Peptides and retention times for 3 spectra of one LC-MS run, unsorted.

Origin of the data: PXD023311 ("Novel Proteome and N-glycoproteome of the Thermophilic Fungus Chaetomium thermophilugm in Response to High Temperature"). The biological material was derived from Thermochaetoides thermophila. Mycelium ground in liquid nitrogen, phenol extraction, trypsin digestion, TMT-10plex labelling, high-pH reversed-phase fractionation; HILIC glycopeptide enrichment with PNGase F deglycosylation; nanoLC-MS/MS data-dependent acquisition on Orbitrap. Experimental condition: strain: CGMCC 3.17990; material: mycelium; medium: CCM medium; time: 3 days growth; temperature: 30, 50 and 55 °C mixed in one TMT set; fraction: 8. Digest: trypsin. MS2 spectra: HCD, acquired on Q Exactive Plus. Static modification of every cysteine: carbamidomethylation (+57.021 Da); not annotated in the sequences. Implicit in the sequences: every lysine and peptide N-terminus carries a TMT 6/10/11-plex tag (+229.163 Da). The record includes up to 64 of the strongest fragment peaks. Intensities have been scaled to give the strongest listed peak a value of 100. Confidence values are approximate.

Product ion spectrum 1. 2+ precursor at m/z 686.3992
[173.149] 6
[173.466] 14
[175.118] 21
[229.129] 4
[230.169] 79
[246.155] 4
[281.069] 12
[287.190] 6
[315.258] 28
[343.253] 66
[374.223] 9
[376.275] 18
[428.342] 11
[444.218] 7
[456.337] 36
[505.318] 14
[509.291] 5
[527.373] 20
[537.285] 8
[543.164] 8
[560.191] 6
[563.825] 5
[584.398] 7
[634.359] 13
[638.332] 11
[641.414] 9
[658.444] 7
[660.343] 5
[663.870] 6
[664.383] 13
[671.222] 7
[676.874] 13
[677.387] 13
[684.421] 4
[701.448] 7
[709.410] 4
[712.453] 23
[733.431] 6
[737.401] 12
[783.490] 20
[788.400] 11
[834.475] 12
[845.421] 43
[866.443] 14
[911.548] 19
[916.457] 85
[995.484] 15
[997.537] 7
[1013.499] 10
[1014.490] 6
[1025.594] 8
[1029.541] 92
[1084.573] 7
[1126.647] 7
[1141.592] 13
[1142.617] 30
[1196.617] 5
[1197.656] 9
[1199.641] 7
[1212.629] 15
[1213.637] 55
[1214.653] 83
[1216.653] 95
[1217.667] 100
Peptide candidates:
- LIAGGAAQNTAR 99%
Annotated peaks: y1 175.12; y2-NH3 229.13; tag ion 230.17; y2 246.16; a1 315.26; b1 343.25; a2 428.34; y4-NH3 444.22; b2 456.34; b3 527.37; b4 584.40; b5 641.41; y6 660.34; precursor-H2O^2 677.39; b6 712.45; b7 783.49; y8 788.40; y9 845.42; b8 911.55; y10 916.46; b9 1025.59; y11 1029.54; b10 1126.65
Recorded at 13.5 min

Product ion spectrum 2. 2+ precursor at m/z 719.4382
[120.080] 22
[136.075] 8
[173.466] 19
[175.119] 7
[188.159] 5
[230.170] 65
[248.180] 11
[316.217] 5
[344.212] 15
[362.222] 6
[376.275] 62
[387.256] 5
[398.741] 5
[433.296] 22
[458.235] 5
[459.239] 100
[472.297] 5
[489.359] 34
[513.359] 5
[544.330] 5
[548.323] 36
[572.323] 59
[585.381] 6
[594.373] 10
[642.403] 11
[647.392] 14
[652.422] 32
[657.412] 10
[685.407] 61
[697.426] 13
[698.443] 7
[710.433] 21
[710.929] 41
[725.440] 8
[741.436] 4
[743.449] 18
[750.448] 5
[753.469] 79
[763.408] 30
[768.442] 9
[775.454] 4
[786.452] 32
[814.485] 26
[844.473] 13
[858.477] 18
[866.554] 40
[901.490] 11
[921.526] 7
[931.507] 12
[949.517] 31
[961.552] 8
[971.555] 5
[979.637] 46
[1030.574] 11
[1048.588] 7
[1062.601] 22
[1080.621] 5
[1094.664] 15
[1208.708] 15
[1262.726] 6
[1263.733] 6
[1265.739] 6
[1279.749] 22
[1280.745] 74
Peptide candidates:
- NDLITYLK 99%
Annotated peaks: Imm-Y 136.08; tag ion 230.17; a1 316.22; b1 344.21; y1 376.28; b2 459.24; y2 489.36; a3 544.33; b3 572.32; y3 652.42; a4 657.41; b4 685.41; precursor-H2O^2 710.43; precursor-NH3^2 710.93; y4 753.47; b5-H2O 768.44; b5 786.45; y5 866.55; a6 921.53; b6-H2O 931.51; b6 949.52; y6 979.64; b7 1062.60; y7 1094.66
Recorded at 28.0 min

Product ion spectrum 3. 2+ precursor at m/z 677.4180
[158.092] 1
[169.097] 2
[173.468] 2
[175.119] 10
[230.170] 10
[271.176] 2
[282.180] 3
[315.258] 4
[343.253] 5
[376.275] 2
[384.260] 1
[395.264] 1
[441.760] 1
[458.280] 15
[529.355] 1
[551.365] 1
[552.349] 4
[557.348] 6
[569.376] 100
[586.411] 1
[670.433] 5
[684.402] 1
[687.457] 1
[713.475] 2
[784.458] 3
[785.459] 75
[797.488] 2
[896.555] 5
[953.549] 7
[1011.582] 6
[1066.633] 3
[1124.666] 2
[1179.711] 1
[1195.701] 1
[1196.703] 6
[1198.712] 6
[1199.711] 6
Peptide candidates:
- IDVLDPALLR 99%
Annotated peaks: y1-NH3 158.09; PA internal 169.10; y1 175.12; tag ion 230.17; y2-NH3 271.18; PAL internal 282.18; a1 315.26; b1 343.25; y3-NH3 384.26; PALL internal 395.26; b2 458.28; a3 529.36; y5-NH3 552.35; b3 557.35; y5 569.38; b4 670.43; y6 684.40; b5 785.46; y7 797.49; y8 896.56; b7 953.55; y9 1011.58; b8 1066.63; b9 1179.71
Recorded at 31.9 min